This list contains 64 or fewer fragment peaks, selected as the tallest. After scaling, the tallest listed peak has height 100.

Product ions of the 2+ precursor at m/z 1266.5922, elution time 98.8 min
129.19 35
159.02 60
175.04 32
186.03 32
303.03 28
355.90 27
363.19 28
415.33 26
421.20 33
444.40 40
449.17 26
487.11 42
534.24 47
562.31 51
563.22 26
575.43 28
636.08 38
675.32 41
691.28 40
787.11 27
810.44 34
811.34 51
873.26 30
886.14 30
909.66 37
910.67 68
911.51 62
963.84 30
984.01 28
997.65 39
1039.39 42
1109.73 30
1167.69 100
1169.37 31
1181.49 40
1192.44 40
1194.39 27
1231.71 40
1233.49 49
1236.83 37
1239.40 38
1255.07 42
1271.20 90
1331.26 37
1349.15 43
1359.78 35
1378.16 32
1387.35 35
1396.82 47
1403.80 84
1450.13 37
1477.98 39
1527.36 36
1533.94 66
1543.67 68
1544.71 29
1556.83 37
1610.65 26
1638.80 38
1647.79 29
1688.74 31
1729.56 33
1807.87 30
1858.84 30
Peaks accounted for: 175.04 -> y1 +R, 421.20 -> y3 +FV, 810.44 -> y7, 1039.39 -> y9 +QT, 1167.69 -> y10 +Q, 1396.82 -> y12 +ND, 1543.67 -> y13 +F, 562.31 -> b4, 675.32 -> b5 +I, 575.43 -> y10-18^2, 159.02 -> imm W, 1544.71 -> y13 M+1
Shortlist:
1. IFDWIEANFNDQQTSSNTFVR | 0.99
Elemental formula: C113H162N30O37 | Error: -0.7 ppm | Bond coverage: 9 of 20 | Measured neutral mass: 2531.170 Da | Order taken from the database: I1-W4, E6-N8, N10-D11, Q13-T14, S15-T18, F19-V20

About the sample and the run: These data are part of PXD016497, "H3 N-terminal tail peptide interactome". The material is from Xenopus laevis. Experimental condition: material: egg extract; extract: biotinylated H3.3 N-terminal tail peptide pull-down, streptavidin beads. Protease: trypsin. Instrument: Orbitrap Fusion (fragmentation by HCD). Fragment tolerance: 0.5 m/z.